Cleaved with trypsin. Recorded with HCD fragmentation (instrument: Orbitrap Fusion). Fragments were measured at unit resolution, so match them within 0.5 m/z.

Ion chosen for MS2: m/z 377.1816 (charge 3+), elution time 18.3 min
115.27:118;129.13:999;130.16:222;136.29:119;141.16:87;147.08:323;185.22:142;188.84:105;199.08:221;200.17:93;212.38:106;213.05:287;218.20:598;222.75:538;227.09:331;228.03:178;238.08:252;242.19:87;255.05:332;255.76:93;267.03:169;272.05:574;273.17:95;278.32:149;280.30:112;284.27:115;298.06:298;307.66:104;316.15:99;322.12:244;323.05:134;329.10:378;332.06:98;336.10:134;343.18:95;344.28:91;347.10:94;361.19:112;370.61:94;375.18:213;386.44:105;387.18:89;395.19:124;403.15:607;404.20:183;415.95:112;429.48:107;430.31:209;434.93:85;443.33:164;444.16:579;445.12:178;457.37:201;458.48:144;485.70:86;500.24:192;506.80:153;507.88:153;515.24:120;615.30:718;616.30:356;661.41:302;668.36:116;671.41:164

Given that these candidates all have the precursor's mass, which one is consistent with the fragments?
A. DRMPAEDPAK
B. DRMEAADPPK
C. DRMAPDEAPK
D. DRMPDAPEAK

Option D. Count of matched b and y ions: 11 for A, 9 for B, 13 for C and 16 for D.

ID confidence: 99%
Fragment assignments:
- 147.08: y1+
- 218.20: y2+
- 347.10: y3+
- 444.16: y4+
- 222.75: y4++
- 515.24: y5+
- 507.88: y9++
- 272.05: b2+
- 403.15: b3+
- 500.24: b4+
- 615.30: b5+
- 129.13: y1-H2O+
- 375.18: a3+
- 404.20: b3+ isotope
- 445.12: y4+ isotope
- 616.30: b5+ isotope